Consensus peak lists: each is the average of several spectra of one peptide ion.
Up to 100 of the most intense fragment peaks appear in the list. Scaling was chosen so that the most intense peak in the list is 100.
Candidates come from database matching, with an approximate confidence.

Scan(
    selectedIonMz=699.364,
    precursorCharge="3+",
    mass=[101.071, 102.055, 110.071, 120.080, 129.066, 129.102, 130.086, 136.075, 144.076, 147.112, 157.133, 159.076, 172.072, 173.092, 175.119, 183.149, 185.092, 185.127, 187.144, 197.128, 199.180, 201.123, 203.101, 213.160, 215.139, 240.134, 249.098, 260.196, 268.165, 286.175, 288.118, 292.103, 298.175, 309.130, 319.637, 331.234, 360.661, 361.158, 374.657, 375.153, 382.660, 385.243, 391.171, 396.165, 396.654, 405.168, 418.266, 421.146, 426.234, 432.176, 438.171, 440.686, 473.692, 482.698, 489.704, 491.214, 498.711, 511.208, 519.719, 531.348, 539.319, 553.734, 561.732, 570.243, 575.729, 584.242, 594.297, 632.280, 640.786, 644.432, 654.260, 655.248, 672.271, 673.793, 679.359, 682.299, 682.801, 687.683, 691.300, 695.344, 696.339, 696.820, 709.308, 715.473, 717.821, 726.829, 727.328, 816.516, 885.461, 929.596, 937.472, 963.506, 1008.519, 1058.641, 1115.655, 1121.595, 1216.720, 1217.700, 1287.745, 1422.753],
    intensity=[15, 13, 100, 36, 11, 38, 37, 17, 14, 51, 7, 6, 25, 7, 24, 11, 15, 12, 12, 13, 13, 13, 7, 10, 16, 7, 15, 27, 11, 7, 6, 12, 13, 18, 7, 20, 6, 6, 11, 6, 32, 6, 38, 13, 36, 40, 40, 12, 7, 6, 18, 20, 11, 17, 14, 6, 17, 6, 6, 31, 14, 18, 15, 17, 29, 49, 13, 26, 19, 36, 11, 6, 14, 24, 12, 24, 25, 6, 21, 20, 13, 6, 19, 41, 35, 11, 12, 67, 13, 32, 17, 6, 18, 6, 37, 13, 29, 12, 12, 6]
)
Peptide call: [Carbamyl]-QHEFSHATGELTALLSAIK (high)
Chemical formula: C92H146N26O30; Calculated monoisotopic mass: 2095.0698 Da; Backbone bonds with an ion: 17 of 18; Protein's organism: Escherichia coli; Stretches of unproven order: F4-S5
Annotated peaks: 101.07 Imm-Q, 102.06 Imm-E, 110.07 Imm-H, 120.08 Imm-F, 129.10 y1-H2O, 130.09 y1-NH3, 144.08 a1, 147.11 y1, 157.13 int AL-CO, 159.08 int TG, 172.07 b1, 173.09 int AT, 185.13 int AL, 187.14 int LT-CO, 197.13 int LT-H2O, 201.12 y4-NH3++, 215.14 int LT, 260.20 y2, 268.17 int LTA-H2O, 286.18 int LTA, 288.12 int TGE, 292.10 b2-NH3, 309.13 b2, 331.23 y3, 385.24 int ALLS, 396.17 b6-H2O++, 396.65 b6-NH3++, 405.17 b6++, 418.27 y4, 421.15 b3-NH3, 432.18 b7-NH3++, 438.17 b3, 440.69 b7++, 482.70 b8-NH3++, 491.21 b8++, 511.21 b9-NH3++, 519.72 b9++, 531.35 y5, 575.73 b10-NH3++, 584.24 b10++, 640.79 b11++, 644.43 y6, 654.26 b5-H2O, 655.25 b5-NH3, 672.27 b5, 682.30 b12-H2O++, 682.80 b12-NH3++, 691.30 b12++, 715.47 y7, 717.82 b13-H2O++, 726.83 b13++, 727.33 b13++ isotope, 816.52 y8, 885.46 y17-H2O++, 929.60 y9, 1058.64 y10, 1115.66 y11, 1216.72 y12, 1287.75 y13

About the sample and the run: The sample material stems from Escherichia coli. The spectra were recorded with HCD fragmentation.